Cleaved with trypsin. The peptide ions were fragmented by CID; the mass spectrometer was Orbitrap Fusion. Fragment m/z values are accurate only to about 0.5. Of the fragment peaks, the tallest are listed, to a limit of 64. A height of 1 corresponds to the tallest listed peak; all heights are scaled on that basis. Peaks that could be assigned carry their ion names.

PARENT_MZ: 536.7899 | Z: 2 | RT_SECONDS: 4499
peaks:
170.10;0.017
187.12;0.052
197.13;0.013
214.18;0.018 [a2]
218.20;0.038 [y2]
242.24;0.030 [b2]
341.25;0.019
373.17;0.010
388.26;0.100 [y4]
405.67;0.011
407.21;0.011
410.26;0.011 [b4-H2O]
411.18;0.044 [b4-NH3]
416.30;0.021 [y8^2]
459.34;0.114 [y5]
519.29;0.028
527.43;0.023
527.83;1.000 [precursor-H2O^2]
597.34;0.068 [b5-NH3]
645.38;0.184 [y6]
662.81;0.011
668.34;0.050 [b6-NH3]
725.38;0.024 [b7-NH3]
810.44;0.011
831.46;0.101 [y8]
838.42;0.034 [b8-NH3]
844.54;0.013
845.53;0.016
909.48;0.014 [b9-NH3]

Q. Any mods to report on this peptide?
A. Nope.

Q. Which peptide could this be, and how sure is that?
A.
* QLGEWAGLAK, 0.99